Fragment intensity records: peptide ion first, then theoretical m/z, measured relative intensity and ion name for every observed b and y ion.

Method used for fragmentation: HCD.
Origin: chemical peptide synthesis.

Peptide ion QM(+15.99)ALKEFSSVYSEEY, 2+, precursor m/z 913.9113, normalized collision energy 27
690.262 | 100 y5
1137.561 | 95 b10
311.124 | 90 y2
1300.624 | 76 b11
182.081 | 65 y1
527.198 | 57 y4
823.374 | 36 b14++
758.853 | 31 b13++
650.816 | 29 b11++
569.284 | 28 b10++
740.846 | 26 y12++
276.101 | 26 b2
460.222 | 25 b4
951.460 | 21 b8
694.332 | 20 b12++
347.138 | 20 b3

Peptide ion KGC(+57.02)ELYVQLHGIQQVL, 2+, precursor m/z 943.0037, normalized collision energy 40
643.322 | 100 b11++
1091.555 | 71 b9
751.344 | 70 b6
978.471 | 63 b8
588.281 | 55 b5
614.811 | 54 b10++
850.413 | 53 b7
346.154 | 33 b3
132.102 | 30 y1
475.197 | 28 b4
186.124 | 25 b2
794.452 | 23 y7
699.864 | 18 b12++
763.893 | 16 b13++
231.170 | 13 y2
546.281 | 9 b9++

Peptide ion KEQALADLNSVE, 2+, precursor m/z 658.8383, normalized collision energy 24
535.777 | 100 b10++
1070.548 | 59 b10
247.129 | 50 y2
570.325 | 45 b5
148.060 | 43 y1
641.362 | 37 b6
869.473 | 28 b8
983.516 | 25 b9
756.389 | 25 b7
492.261 | 20 b9++
1169.616 | 16 b11
585.312 | 13 b11++
457.241 | 12 b4
334.161 | 12 y3
448.204 | 10 y4
747.352 | 9 y7
435.240 | 8 b8++
386.203 | 7 b3
676.315 | 6 y6
561.288 | 5 y5
860.436 | 3 y8
378.698 | 2 b7++
258.145 | 2 b2
931.473 | 1 y9
1059.532 | 1 y10

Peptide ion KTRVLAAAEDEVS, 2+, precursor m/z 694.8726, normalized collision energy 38
528.296 | 100 b10++
1055.584 | 97 b10
1184.627 | 68 b11
740.478 | 51 b7
811.515 | 43 b8
406.261 | 37 b8++
940.557 | 34 b9
669.441 | 33 b6
370.742 | 30 b7++
470.782 | 25 b9++
205.118 | 25 y2
598.404 | 24 b5
592.817 | 19 b11++
386.251 | 12 b3
335.224 | 10 b6++
106.050 | 8 y1
485.319 | 6 b4
1260.643 | 1 y12

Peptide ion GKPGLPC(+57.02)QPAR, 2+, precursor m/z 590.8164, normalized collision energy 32
728.351 | 100 y6
995.509 | 54 y9
498.258 | 46 y9++
898.456 | 18 y8
364.679 | 16 y6++
175.119 | 13 y1
186.124 | 12 b2
841.435 | 7 y7
631.298 | 5 y5
453.282 | 4 b5
421.221 | 4 y7++
343.209 | 3 y3
471.267 | 3 y4

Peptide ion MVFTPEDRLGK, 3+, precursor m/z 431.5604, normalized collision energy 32
407.725 | 100 y7++
814.442 | 82 y7
717.389 | 23 y6
588.346 | 18 y5
231.116 | 13 b2
458.248 | 13 y8++
915.489 | 10 y8
473.319 | 7 y4
147.113 | 3 y1
531.783 | 2 y9++
294.677 | 2 y5++
317.218 | 2 y3
1062.558 | 2 y9
237.163 | 1 y4++
581.317 | 1 y10++
359.198 | 1 y6++

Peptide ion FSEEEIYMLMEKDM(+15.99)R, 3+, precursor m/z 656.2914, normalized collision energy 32
910.399 | 100 y14++
322.154 | 99 y2
825.359 | 90 y6
938.443 | 90 y7
616.777 | 81 y9++
866.883 | 74 y13++
235.108 | 69 b2
1069.484 | 57 y8
1232.547 | 55 y9
802.362 | 52 y12++
673.319 | 48 y10++
737.841 | 47 y11++
694.319 | 45 y5
535.246 | 35 y8++
565.276 | 34 y4
437.181 | 23 y3
175.119 | 22 y1
469.725 | 13 y7++
413.183 | 8 y6++

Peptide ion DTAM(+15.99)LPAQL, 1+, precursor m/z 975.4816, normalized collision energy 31
428.250 | 100 y4
435.154 | 71 b4
260.160 | 32 y2
288.119 | 26 b3
548.238 | 19 b5
541.334 | 18 y5
331.198 | 8 y3
716.328 | 3 b7
645.291 | 3 b6

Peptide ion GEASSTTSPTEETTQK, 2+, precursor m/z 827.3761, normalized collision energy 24
933.452 | 100 y8
1020.484 | 66 y9
1121.532 | 54 y10
1222.580 | 27 y11
1309.612 | 23 y12
345.140 | 21 b4
258.108 | 15 b3
533.220 | 14 b6
187.071 | 12 b2
477.267 | 12 y4
721.300 | 12 b8
634.268 | 11 b7
1396.644 | 11 y13
698.826 | 9 y13++
734.344 | 9 y14++
147.113 | 7 y1
432.173 | 7 b5

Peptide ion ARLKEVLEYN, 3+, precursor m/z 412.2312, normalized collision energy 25
133.061 | 100 y1
470.285 | 69 b8++
551.816 | 59 b9++
405.763 | 28 b7++
349.221 | 17 b6++
697.436 | 16 b6
939.562 | 14 b8
598.367 | 13 b5
296.124 | 13 y2
810.520 | 7 b7
469.325 | 6 b4
299.687 | 5 b5++
228.146 | 4 b2
341.230 | 4 b3

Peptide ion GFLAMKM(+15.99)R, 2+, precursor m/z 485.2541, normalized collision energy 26
652.327 | 100 y5
383.209 | 87 y6++
581.290 | 53 y4
205.097 | 47 b2
318.181 | 47 b3
765.411 | 41 y6
326.667 | 31 y5++
450.249 | 24 y3
389.218 | 17 b4
456.743 | 13 y7++
175.119 | 10 y1
322.154 | 9 y2
291.149 | 5 y4++
520.259 | 1 b5
795.389 | 1 b7

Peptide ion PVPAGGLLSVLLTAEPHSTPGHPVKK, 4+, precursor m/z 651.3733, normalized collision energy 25
799.936 | 100 y15++
743.394 | 94 y14++
802.788 | 82 y24+++
856.478 | 64 y16++
692.870 | 42 y13++
197.128 | 42 b2
592.830 | 24 y11++
592.345 | 21 b7
949.528 | 19 y18++
891.530 | 19 b10
792.461 | 14 b9
657.352 | 12 y12++
1004.614 | 11 b11
906.012 | 10 y17++
571.321 | 10 y16+++
950.542 | 10 y9
705.429 | 10 b8
533.626 | 9 y15+++
633.355 | 6 y18+++
471.329 | 6 y4
479.261 | 5 b6
604.344 | 3 y17+++
762.462 | 3 y7
770.437 | 3 y23+++
147.113 | 3 y1
495.932 | 3 y14+++
365.218 | 2 b4
544.304 | 2 y10++
671.049 | 2 y19+++
1184.653 | 2 y11
1006.070 | 2 y19++

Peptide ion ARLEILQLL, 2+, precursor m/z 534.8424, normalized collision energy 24
824.499 | 100 b7
412.753 | 48 b7++
245.186 | 35 y2
469.295 | 29 b8++
696.440 | 26 b6
937.583 | 19 b8
583.356 | 17 b5
348.724 | 12 b6++
132.102 | 10 y1
373.245 | 5 y3
470.272 | 3 b4
486.329 | 2 y4
228.146 | 1 b2
292.182 | 1 b5++
599.413 | 1 y5
341.230 | 1 b3
841.539 | 1 y7